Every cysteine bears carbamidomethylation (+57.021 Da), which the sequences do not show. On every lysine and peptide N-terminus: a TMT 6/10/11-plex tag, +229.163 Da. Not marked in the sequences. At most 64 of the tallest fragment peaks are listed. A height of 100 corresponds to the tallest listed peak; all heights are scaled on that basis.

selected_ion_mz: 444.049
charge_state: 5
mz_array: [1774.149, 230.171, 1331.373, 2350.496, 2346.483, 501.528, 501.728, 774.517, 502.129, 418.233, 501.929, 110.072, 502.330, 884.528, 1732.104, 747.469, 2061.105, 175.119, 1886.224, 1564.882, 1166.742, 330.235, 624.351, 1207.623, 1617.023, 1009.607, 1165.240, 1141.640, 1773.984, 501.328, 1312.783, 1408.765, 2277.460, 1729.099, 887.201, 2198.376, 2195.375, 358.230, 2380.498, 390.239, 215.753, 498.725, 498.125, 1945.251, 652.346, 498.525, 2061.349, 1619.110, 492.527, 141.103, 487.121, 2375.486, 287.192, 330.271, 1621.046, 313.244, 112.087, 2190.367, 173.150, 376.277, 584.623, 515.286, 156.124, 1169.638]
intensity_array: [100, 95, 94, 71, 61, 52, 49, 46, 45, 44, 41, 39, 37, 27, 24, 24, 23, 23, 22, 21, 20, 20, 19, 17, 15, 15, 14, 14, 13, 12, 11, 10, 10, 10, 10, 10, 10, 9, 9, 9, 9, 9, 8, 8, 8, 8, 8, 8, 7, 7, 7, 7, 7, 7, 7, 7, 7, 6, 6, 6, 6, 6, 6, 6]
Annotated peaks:
175.119	y1
747.469	y5
884.528	y6
1207.623	y8
1564.882	y9
287.192	b1
418.233	b2
515.286	b3
652.346	b4
1009.607	b5
1169.638	b6
390.239	a2
624.351	a4
1141.640	a6
110.072	imm. H
112.087	imm. R-NH3
230.171	tag ion
Top hit: GMPHKCYHGKTGR
Reliability: very strong, 99%
Other candidates: none
Chemical formula: C88[13C]12H161N26[15N]3O23S2 | Calculated mass: 2215.2075 Da | Backbone bonds with an ion: 9 of 12 | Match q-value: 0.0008 | Residues the ladder does not order: G9-G12

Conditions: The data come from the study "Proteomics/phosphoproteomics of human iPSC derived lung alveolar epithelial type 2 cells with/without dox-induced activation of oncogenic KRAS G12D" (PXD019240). Sample species: Homo sapiens. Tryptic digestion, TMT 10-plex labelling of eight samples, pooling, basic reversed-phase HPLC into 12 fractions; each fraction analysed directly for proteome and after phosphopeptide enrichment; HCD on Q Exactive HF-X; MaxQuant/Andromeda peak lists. Conditions of this sample: strain: iPSC line with NKX2-1 GFP and SFTPC tdTomato reporters; material: iPSC-derived alveolar epithelial type 2 cells; genotype: doxycycline-inducible KRAS G12D in AAVS1; extract: whole proteome; tmt mix: doxycycline vs vehicle. enzyme=trypsin. Instrument = Q Exactive HF-X. Peaks come from MaxQuant's processed lists, in which most multiply charged fragments are given as 1+.